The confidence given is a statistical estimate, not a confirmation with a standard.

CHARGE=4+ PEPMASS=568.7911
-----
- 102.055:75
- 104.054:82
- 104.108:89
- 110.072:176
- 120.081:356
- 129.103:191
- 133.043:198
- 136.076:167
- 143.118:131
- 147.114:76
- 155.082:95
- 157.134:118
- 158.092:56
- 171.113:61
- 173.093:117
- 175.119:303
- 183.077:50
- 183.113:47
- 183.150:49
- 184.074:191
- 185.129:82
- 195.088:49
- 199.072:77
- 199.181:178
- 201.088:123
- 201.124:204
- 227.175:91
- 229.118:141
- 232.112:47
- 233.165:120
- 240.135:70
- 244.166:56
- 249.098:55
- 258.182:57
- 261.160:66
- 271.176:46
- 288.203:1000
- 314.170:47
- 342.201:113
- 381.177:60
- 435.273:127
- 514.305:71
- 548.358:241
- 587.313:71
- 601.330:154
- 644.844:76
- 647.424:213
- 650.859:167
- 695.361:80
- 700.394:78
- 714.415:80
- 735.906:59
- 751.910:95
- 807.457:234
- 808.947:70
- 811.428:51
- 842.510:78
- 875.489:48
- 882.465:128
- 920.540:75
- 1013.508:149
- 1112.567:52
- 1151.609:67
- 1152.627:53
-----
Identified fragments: {"y1": 175.12, "y2": 288.20, "y5": 587.31, "y6": 700.39, "y11²⁺": 650.86, "y13²⁺": 735.91, "b2": 185.13, "b3": 314.17, "y1-NH3": 158.09, "y2-NH3": 271.18, "y10-NH3": 1152.63, "a2": 157.13, "immonium E": 102.06, "immonium M": 104.05, "immonium C(cam)": 133.04}
Suggested sequence: IAEEAGAC(cam)AVMALERIPSDIR, probability 90%
Modified residues: carbamidomethylation on C8; Molecular formula: C95H162N28O32S2; Mass error: +0.1 ppm; Bond coverage: 8 of 20; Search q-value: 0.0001; From protein: Probable pyridoxal 5'-phosphate synthase subunit pdx-1 (pdx-1, Q9C1K6); Position in protein: 39-59

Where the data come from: Biological source: Neurospora crassa. Recorded for this sample: strain: FGSC 2489; genotype: wild type; medium: Vogel's salts, pre-grown on 2% sucrose; treatment: D-galacturonic acid + L-rhamnose; dose: 1 mM each; time: 2 minute. The sample was digested using trypsin. Recorded on Q Exactive.